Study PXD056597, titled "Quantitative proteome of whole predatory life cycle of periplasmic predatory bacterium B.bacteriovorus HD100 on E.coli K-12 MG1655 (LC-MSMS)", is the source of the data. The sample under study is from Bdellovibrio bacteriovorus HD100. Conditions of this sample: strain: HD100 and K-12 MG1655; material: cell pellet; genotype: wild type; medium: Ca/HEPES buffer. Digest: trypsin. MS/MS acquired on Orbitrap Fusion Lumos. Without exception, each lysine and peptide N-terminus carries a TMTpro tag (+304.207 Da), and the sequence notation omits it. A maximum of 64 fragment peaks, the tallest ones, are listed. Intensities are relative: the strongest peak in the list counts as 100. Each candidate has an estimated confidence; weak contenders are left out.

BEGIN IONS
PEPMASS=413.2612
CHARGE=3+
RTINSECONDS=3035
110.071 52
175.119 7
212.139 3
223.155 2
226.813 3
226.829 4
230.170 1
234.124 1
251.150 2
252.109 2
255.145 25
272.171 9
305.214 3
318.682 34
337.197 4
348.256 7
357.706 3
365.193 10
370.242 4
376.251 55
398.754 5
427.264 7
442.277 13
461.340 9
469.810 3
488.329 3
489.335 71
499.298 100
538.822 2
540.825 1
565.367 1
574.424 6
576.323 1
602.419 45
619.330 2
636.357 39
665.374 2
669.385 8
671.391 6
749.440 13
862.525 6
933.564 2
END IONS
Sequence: AILHGGIPR, near certain, 99%
Elemental formula: C50[13C]7H97N15[15N]2O13 | Precursor error: -0.8 ppm | Cleavages seen: 8 of 8 | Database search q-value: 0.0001 | Order not shown by the fragments: none
Interpreted peaks: {"499.298": "y5", "489.335": "b2", "376.251": "b1", "110.071": "H immonium", "602.419": "b3", "636.357": "y6", "318.682": "y6 2+", "255.145": "y2-NH3", "749.440": "y7", "442.277": "y4", "365.193": "int(LHGG)", "272.171": "y2", "461.340": "a2", "427.264": "b6 2+", "175.119": "y1", "348.256": "a1", "862.525": "y8", "574.424": "a3", "398.754": "b5 2+", "370.242": "b4 2+", "305.214": "cleaved tag", "252.109": "int(HGG)", "251.150": "int(LH)", "619.330": "y6-NH3", "223.155": "int(LH-CO)"}